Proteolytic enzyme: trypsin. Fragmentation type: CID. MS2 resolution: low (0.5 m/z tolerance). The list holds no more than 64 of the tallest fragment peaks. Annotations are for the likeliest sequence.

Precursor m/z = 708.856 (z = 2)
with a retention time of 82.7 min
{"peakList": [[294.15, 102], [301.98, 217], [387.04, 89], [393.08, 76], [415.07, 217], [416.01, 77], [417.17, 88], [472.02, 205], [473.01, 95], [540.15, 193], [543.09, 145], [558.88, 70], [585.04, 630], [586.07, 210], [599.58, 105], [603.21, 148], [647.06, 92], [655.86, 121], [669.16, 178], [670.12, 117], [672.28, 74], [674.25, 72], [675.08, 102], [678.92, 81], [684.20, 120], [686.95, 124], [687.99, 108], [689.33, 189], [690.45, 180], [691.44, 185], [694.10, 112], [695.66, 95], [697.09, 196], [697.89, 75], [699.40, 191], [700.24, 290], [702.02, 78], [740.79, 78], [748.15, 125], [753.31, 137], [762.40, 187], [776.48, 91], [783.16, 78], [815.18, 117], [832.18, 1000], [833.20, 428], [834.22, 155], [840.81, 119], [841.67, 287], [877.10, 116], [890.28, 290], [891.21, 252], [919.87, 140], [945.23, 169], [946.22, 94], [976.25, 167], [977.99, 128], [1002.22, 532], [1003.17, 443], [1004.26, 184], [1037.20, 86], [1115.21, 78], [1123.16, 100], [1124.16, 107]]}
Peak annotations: {"y2": 294.15, "b3": 301.98, "a4": 387.04, "y3": 393.08, "b4": 415.07, "b4 isotope": 416.01, "b5": 472.02, "y4": 540.15, "b6": 585.04, "b6 isotope": 586.07, "y5": 669.16, "b7": 748.15, "y6-NH3": 815.18, "y6": 832.18, "y6 isotope": 833.20, "b8": 877.10, "y7": 945.23, "y7 isotope": 946.22, "y8": 1002.22, "y9": 1115.21, "b10": 1123.16}
Candidates, best first:
1) DADLGIYEFVFK	confident, 99%
Molecular formula: C68H97N13O20
Explained intensity: 44%
Cleavages seen: 8 of 11
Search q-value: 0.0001
Residues whose order the peaks leave open: D1-D3, F11-K12